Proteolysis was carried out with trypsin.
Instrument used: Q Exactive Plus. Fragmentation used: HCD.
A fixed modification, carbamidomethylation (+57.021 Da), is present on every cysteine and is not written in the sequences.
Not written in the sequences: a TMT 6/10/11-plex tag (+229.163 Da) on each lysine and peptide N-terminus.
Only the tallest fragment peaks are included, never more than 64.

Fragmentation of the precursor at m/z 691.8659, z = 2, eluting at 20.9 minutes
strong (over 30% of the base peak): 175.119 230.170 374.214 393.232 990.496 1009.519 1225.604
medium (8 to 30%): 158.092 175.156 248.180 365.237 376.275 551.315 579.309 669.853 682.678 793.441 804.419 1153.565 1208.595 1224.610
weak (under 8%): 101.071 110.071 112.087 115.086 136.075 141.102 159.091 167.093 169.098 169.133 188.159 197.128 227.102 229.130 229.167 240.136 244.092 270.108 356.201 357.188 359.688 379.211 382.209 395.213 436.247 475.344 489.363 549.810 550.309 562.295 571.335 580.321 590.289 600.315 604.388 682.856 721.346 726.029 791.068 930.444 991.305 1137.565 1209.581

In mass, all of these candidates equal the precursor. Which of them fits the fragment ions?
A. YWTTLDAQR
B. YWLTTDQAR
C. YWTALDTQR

Candidate B, YWLTTDQAR. b and y ions matched in the spectrum: 8 for A, 11 for B and 6 for C.

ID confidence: 0.99
Peak identities:
| m/z | ion |
|---|---|
| 101.071 | imm(Q) |
| 112.087 | imm(R-NH3) |
| 136.075 | imm(Y) |
| 158.092 | y1-NH3 |
| 159.091 | imm(W) |
| 175.119 | y1 |
| 229.130 | y2-NH3 |
| 230.170 | cleaved tag |
| 244.092 | int. DQ |
| 356.201 | y3-H2O |
| 357.188 | y3-NH3 |
| 365.237 | a1 |
| 374.214 | y3 |
| 393.232 | b1 |
| 551.315 | a2 |
| 579.309 | b2 |
| 590.289 | y5 |
| 682.856 | p-H2O++ |
| 793.441 | b4 |
| 804.419 | y7 |
| 990.496 | y8 |
| 1009.519 | b6 |
| 1137.565 | b7 |
| 1208.595 | b8 |